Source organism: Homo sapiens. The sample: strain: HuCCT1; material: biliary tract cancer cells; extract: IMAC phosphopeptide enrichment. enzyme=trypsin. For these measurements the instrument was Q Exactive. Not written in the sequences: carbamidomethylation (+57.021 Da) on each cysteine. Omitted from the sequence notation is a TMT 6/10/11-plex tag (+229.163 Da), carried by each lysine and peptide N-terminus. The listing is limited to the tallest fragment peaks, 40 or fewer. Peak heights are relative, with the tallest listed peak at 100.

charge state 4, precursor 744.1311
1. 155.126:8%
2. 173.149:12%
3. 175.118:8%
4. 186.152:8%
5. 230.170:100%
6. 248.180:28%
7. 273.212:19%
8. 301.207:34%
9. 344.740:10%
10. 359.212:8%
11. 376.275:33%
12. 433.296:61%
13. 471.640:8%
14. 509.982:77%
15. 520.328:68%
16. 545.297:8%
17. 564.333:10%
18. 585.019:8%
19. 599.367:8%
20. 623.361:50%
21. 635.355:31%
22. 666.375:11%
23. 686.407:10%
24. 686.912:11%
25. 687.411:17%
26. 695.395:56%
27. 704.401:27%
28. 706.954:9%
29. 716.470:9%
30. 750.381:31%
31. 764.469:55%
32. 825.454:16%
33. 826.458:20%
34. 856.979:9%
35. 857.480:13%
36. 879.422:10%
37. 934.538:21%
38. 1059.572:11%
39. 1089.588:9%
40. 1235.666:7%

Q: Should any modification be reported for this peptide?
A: Yes, the peptide is modified: phosphorylation on S10.

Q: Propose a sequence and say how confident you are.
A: EKPKIEDVGS(+79.97)DEEDDSGK (confidence 0.99)

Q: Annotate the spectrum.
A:
230.170: intact tag
359.212: b1+
376.275: y1+
433.296: y2+
471.640: b6+++
509.982: b7+++
520.328: y3+
635.355: y4+
706.954: b6++
716.470: b2+
750.381: y5+
764.469: b7++
879.422: y6+
934.538: b11-H3PO4++

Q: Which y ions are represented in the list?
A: y1, y2, y3, y4, y5 and y6.